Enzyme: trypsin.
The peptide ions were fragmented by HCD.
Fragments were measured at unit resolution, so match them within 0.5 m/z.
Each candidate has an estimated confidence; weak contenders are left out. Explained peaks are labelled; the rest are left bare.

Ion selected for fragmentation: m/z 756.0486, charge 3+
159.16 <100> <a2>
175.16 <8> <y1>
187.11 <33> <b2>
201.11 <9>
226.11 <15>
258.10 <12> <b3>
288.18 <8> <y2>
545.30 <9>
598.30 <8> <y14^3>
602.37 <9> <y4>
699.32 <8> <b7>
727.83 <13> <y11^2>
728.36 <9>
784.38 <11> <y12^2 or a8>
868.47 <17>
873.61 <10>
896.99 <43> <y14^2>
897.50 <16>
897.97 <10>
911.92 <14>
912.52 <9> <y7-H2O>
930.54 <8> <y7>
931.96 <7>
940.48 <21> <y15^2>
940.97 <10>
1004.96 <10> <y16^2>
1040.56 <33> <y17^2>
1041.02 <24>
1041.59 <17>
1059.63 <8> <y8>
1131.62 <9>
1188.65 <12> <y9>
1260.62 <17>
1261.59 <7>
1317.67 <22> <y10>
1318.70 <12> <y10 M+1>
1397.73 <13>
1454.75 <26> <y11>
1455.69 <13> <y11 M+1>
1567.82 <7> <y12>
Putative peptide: SVAESPQLHEEESLKE[+57.0215]QLR
How sure: 30%
Runners-up: SVAESPQLHEEESLK[+57.0215]EQLR, 25%; SVAESPQLHEEE[+57.0215]SLKEQLR, 15%; another sequence or form, 30%
Too few site-determining ions to place the modification firmly.
Observed mass: 2265.124 Da